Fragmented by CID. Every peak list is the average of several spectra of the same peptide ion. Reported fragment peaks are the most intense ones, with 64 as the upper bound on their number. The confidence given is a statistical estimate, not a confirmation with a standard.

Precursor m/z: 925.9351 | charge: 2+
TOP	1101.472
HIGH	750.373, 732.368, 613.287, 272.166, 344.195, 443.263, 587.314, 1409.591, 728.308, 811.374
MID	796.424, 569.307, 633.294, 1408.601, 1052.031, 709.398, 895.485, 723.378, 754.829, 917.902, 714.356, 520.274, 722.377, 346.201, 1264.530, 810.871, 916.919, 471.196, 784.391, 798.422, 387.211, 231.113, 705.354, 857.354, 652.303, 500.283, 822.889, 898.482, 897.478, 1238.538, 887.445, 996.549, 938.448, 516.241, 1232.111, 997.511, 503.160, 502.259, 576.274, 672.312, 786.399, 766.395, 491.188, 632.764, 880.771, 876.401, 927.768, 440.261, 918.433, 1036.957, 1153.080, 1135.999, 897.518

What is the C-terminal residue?
Residue: arginine (R).

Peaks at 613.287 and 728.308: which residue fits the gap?
The spacing of 115.021 matches aspartate (D), whose residue mass is 115.027.

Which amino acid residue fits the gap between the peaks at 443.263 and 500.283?
The gap is 57.020, which matches glycine (G), residue mass 57.021.

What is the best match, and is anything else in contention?
VMLVGSYPFEDPEDPR
Confidence in the match: 99%

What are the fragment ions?
231.113 b(2), 272.166 y(2), 344.195 b(3), 443.263 b(4), 500.283 b(5), 516.241 y(4), 569.307 b(6)-H2O, 587.314 b(6), 613.287 y(5), 632.764 y(10)²⁺, 722.377 a(7), 728.308 y(6), 732.368 b(7)-H2O, 750.373 b(7), 810.871 y(14)²⁺, 857.354 y(7), 876.401 y(15)²⁺, 916.919 parent-H2O²⁺, 1101.472 y(9), 1264.530 y(10), 1408.601 y(12), 1409.591 y(12)+i

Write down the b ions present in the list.
b2, b3, b4, b5, b6 and b7.

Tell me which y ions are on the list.
y2, y4, y5, y6, y7, y9, y10, y12, y14 and y15.